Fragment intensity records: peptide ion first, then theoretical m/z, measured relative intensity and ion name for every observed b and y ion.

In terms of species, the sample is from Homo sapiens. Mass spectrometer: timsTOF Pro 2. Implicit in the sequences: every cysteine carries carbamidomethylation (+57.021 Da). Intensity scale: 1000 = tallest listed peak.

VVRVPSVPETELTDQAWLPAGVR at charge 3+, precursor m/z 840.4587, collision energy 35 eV
499.30   1000 "y5", 737.47   720 "b7", 861.46   549 "b16 2+", 532.81   367 "b10 2+"
653.87   330 "b12 2+", 891.95   326 "y16 2+", 612.38   295 "y6", 798.46   295 "y7"
454.31   277 "b4", 869.50   254 "y8", 954.50   246 "b17 2+", 499.28   235 "y9 2+"
482.28   227 "b9 2+", 843.43   220 "y15 2+", 607.32   216 "y11 2+", 1112.58   201 "y10"
597.33   197 "b11 2+", 1522.81   197 "b14", 941.49   182 "y17 2+", 704.40   155 "b13 2+"
761.91   148 "b14 2+", 1033.53   148 "y19 2+", 1011.04   136 "b18 2+", 963.56   133 "b9"
825.94   125 "b15 2+", 417.76   114 "b8 2+", 1213.63   114 "y11", 997.56   110 "y9"
355.25   95 "b3", 638.40   91 "b6", 1193.65   91 "b11", 1407.78   91 "b13"
1326.72   83 "y12", 1306.74   42 "b12", 1064.61   38 "b10"

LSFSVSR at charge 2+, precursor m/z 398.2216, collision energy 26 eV
595.32   1000 "y5", 682.35   635 "y6", 448.25   496 "y4", 361.22   323 "y3"
262.15   128 "y2", 435.22   74 "b4", 201.12   35 "b2"

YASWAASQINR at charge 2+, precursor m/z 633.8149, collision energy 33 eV
759.41   1000 "y7", 402.25   419 "y3", 688.37   402 "y6", 617.34   385 "y5"
945.49   359 "y8", 1032.52   205 "y9", 530.30   197 "y4", 322.14   94 "b3"
1103.56   85 "y10"

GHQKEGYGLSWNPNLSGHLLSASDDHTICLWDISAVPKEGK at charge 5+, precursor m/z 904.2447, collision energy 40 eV
464.78   1000 "y9 2+", 657.39   520 "y6", 558.32   510 "y5", 400.69   490 "b7 2+"
622.30   410 "b11 2+", 913.43   340 "b17 2+", 461.27   320 "y4", 815.46   250 "y8"
927.48   250 "y16 2+", 1475.24   220 "y27 2+", 485.74   120 "b9 2+", 1138.56   120 "b21 2+"
728.43   110 "y7", 637.31   100 "b6", 857.39   100 "b8"

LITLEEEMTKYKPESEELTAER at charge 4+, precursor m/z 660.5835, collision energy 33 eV
840.93   1000 "y14 2+", 644.82   917 "y11 2+", 375.20   881 "y3", 726.35   857 "y12 2+"
790.40   631 "y13 2+", 1100.01   595 "y18 2+", 1026.00   548 "b17 2+", 580.78   500 "y10 2+"
906.45   464 "y15 2+", 476.25   440 "y4", 589.33   357 "y5", 847.42   322 "y7"
1288.64   322 "y11", 718.37   310 "y6", 1063.49   298 "y9", 1160.54   298 "y10"
959.48   286 "b8", 934.45   238 "y8", 1207.08   119 "y20 2+", 1451.70   119 "y12"

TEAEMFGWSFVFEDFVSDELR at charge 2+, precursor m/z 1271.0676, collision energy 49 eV
766.31   1000 "b7", 431.18   516 "b4", 1285.56   474 "b11", 1039.42   351 "b9"
302.13   299 "b3", 980.47   299 "y8", 1256.58   289 "y10", 619.30   268 "y5"
1589.75   258 "y13", 709.29   103 "b6", 952.39   103 "b8"

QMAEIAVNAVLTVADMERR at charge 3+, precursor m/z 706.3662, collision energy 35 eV
772.91   1000 "y14 2+", 893.98   806 "y16 2+", 1374.72   750 "y12", 630.84   681 "y11 2+"
929.50   681 "y17 2+", 829.46   625 "y15 2+", 545.79   417 "y9 2+", 737.40   319 "y13 2+"
971.99   319 "b18 2+", 460.19   139 "b4", 687.86   139 "y12 2+", 777.37   139 "y6"

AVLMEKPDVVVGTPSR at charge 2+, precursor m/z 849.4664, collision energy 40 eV
616.34   1000 "y6", 544.28   593 "b5", 1414.74   237 "y13", 1026.56   203 "y10"
1154.65   186 "y11"

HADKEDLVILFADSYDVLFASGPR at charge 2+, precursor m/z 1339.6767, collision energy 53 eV
209.10   1000 "b2", 634.33   625 "y6", 908.45   477 "b8", 809.38   398 "b7"
1352.72   273 "b12", 1281.68   239 "b11", 747.41   114 "y7", 961.51   114 "y9"

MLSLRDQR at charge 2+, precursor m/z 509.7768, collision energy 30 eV
303.18   1000 "y2", 716.38   658 "b6", 601.35   617 "b5", 245.13   500 "b2"
418.20   475 "y3", 332.16   433 "b3", 774.42   325 "y6", 844.43   92 "b7"

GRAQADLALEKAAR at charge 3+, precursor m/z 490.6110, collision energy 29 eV
599.29   1000 "b6", 574.33   516 "y5", 445.29   441 "y4", 687.41   414 "y6"
712.37   341 "b7", 317.19   266 "y3", 436.27   223 "y8 2+", 344.21   212 "y6 2+"
379.73   204 "y7 2+", 242.63   199 "b5 2+", 783.41   196 "b8", 758.45   177 "y7"
484.26   169 "b5", 356.69   167 "b7 2+", 413.23   167 "b4", 529.30   159 "y10 2+"
1025.54   148 "b10", 986.56   142 "y9", 285.17   140 "b3", 896.49   134 "b9"
612.84   113 "b12 2+", 300.15   89 "b6 2+", 246.16   75 "y2", 1185.66   67 "y11"

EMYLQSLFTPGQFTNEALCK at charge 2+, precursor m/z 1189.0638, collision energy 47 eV
491.26   1000 "y4", 537.24   712 "b4", 982.47   587 "y8", 752.33   562 "b6"
1012.48   475 "b8", 1264.60   475 "y11", 1113.53   425 "b9", 307.14   387 "y2"
424.15   350 "b3", 665.30   350 "b5", 1267.60   350 "b11", 1512.72   325 "y13"
620.31   288 "y5", 865.41   288 "b7", 1365.65   288 "y12", 1542.73   137 "b13"
1625.80   125 "y14"

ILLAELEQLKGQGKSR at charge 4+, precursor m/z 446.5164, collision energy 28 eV
632.35   1000 "y6", 760.44   776 "y7", 722.40   480 "y13 2+", 380.72   381 "y7 2+"
447.27   292 "y4", 873.53   269 "y8", 622.36   265 "y11 2+", 761.45   247 "b14 2+"
565.82   242 "y10 2+", 437.27   233 "y8 2+", 1130.63   229 "y10", 262.15   224 "y2"
575.33   220 "y5", 316.68   197 "y6 2+", 604.87   197 "b11 2+", 227.18   161 "b2"
686.88   157 "y12 2+", 540.34   148 "b5", 390.25   117 "y3", 1243.71   103 "y11"
1001.59   58 "y9"

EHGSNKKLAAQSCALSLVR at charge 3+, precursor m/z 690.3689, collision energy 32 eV
587.39   1000 "y5", 474.30   875 "y4", 518.78   714 "b10 2+", 1104.58   643 "y10"
902.00   500 "y17 2+", 905.49   482 "y8", 483.26   464 "b9 2+", 1033.55   464 "y9"
653.30   447 "b6", 1288.70   411 "y12", 1164.61   375 "b11", 267.11   179 "b2"